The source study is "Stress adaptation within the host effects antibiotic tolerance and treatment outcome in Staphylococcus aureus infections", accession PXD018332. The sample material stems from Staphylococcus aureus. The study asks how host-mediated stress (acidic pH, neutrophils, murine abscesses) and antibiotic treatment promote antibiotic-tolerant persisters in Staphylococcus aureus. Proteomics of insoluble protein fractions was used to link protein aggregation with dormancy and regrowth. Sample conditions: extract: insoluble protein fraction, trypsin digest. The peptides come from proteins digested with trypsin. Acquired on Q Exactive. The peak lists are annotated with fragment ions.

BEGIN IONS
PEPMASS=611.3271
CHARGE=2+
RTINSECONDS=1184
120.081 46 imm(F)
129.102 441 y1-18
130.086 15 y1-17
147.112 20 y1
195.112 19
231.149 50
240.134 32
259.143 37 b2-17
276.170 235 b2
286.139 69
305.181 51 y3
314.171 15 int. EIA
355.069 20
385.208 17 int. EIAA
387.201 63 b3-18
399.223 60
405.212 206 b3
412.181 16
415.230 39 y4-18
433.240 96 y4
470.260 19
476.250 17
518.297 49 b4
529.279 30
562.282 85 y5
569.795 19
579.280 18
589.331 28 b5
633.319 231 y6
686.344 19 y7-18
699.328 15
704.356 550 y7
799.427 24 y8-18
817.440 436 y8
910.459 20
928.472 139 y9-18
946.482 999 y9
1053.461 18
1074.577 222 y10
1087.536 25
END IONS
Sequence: FKEIAAEQGTK
Match confidence: almost certain
Other contenders: none close
Mods: none; Calculated monoisotopic mass: 1220.6401 Da; Precursor mass error: -0.4 ppm; Bond coverage: 9 of 10; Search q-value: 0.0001; Order taken from the database: G9-T10